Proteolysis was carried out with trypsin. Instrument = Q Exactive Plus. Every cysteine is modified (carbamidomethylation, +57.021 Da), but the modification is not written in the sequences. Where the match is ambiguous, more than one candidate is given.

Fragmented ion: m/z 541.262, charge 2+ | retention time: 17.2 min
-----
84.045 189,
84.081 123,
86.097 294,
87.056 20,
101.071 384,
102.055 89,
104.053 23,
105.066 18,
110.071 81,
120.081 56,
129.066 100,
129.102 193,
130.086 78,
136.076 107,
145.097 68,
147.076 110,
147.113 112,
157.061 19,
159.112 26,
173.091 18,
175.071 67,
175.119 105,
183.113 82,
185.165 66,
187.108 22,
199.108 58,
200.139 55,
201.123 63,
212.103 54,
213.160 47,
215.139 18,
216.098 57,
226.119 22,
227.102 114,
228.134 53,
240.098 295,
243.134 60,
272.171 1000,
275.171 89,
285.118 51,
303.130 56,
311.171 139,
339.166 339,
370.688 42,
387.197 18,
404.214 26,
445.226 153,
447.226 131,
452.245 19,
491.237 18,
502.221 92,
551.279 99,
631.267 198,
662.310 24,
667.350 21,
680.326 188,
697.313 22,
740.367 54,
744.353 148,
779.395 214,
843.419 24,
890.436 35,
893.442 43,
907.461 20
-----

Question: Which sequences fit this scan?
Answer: SSQVEFEGAK, very high, 99%

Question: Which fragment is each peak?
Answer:
84.045: Imm-E-H2O
84.081: Imm-K-NH3
101.071: Imm-Q
102.055: Imm-E
120.081: Imm-F
129.102: y1-H2O
130.086: y1-NH3
147.076: a2
147.113: y1
157.061: b2-H2O
175.071: b2
200.139: y2-H2O
201.123: y2-NH3
275.171: y3
285.118: b3-H2O
303.130: b3
404.214: y4
445.226: y8-H2O^2+
551.279: y5
662.310: y6-H2O
680.326: y6
779.395: y7
907.461: y8